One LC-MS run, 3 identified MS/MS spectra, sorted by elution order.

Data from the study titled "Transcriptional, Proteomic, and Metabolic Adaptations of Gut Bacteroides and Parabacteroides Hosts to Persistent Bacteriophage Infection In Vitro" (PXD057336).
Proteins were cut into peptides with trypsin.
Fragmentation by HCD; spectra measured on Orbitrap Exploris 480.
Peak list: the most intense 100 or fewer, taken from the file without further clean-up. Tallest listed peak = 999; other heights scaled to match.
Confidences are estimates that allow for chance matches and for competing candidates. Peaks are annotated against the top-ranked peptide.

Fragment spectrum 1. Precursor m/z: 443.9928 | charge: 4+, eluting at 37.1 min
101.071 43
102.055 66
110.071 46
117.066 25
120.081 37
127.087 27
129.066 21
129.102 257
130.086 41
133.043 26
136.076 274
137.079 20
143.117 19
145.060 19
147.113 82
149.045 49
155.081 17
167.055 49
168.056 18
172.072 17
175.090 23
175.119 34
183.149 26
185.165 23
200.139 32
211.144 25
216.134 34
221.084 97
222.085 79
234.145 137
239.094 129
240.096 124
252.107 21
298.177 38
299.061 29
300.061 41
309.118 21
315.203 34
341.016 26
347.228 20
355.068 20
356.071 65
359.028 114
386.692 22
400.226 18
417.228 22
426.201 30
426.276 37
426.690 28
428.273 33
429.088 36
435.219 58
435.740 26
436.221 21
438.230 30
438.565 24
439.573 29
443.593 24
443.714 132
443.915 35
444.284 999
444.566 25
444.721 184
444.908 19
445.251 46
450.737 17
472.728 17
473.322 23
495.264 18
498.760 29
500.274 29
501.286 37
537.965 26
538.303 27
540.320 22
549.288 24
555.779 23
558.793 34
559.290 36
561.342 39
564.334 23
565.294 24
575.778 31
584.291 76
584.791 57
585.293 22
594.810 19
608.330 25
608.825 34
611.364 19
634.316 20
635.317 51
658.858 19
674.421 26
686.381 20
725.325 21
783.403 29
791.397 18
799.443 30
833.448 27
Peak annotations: y1+ at 147.113, y5+ at 561.342, y6+ at 674.421, y11++ at 594.810, y12++ at 658.858, y12+++ at 439.573, b2+ at 145.060, b13++ at 635.317, y1-H2O+ at 129.102, y1-NH3+ at 130.086, y9-H2O++ at 500.274, a2+ at 117.066, Q immonium at 101.071, E immonium at 102.055
Proposed peptides:
1. GSQAIKNGDEVLGKQTK [0.90]
Modifications: none
Formula: C74H129N23O27
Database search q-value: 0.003
Taxon: Bacteroides intestinalis

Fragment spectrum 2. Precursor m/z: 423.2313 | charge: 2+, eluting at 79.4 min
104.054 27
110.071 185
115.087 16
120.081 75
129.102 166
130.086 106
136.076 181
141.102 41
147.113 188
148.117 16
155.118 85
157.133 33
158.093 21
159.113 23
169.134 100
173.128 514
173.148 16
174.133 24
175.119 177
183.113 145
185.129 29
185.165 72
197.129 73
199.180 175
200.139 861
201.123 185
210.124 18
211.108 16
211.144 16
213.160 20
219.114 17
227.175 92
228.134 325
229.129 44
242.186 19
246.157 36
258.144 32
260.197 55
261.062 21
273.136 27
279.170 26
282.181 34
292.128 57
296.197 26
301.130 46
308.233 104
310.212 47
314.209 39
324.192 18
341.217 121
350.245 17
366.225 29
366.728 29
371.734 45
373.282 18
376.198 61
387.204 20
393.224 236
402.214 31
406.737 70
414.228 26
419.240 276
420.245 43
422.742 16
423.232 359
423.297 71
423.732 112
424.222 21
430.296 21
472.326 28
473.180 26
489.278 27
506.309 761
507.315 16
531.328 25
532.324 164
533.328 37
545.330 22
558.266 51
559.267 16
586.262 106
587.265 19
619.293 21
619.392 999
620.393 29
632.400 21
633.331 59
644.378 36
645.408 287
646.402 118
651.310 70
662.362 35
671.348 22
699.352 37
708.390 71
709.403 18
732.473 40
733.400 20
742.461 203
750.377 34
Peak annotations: y1+ at 147.113, y2+ at 260.197, y3+ at 373.282, y4+ at 430.296, y5+ at 545.330, y6+ at 708.390, b2+ at 301.130, b4+ at 473.180, b5+ at 586.262, b6+ at 699.352, y1-H2O+ at 129.102, y1-NH3+ at 130.086, y2-H2O+ at 242.186, a2+ at 273.136, a5+ at 558.266, a6+ at 671.348, p-H2O++ at 414.228, p++ at 423.232, H immonium at 110.071, Y immonium at 136.076, y1+ M+1 at 148.117, p++ M+1 at 423.732, a5+ M+1 at 559.267, b5+ M+1 at 587.265
Proposed peptides:
1. HYDGLLK [0.90]
Modifications: none
Formula: C39H60N10O11
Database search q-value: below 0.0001
Apparently also in the isolation window: NLILFAR [z=2] - y1+ at 175.119, b2+ at 228.134, y2+ at 246.157, b3+ at 341.217, y3+ at 393.224, y4+ at 506.309, y5+ at 619.392, y6+ at 732.473

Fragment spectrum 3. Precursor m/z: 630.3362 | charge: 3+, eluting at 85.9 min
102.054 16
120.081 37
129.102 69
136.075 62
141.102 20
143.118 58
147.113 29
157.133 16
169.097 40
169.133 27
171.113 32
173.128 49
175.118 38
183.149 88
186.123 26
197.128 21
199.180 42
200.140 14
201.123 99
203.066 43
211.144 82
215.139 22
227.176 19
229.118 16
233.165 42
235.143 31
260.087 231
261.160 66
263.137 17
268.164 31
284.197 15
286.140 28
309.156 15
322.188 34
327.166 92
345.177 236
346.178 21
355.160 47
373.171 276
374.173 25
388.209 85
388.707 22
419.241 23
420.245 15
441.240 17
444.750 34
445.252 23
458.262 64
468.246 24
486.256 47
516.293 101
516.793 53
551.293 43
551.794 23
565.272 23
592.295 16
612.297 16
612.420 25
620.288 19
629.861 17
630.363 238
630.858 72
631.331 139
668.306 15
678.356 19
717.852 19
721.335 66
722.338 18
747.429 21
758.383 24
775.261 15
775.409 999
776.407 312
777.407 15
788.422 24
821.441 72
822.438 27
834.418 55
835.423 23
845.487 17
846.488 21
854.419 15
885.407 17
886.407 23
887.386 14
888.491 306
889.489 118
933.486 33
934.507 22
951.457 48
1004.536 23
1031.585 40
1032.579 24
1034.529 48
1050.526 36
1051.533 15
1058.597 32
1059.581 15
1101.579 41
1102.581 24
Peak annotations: y1+ at 147.113, y5+ at 620.288, y6+ at 721.335, y7+ at 834.418, y8+ at 933.486, y9+ at 1004.536, y10+ at 1101.579, y10++ at 551.293, b2+ at 263.137, b5+ at 592.295, b7+ at 788.422, y1-H2O+ at 129.102, y3-NH3+ at 345.177, a2+ at 235.143, E immonium at 102.054, Y immonium at 136.075, y3-NH3+ M+1 at 346.178, y10++ M+1 at 551.794, y6+ M+1 at 722.338, y7+ M+1 at 835.423, y10+ M+1 at 1102.581
Proposed peptides:
1. VYSLEPVPAVLTEEQSK [0.90]
Modifications: none
Formula: C85H137N19O29
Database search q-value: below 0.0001
Apparently also in the isolation window: SDGIIPLNEFR [z=2] - y1+ at 175.118, b2+ at 203.066, b3+ at 260.087, y2+ at 322.188, b4+ at 373.171, b5+ at 486.256, y4+ at 565.272, y5+ at 678.356, y6+ at 775.409, y7+ at 888.491, y9+ at 1058.597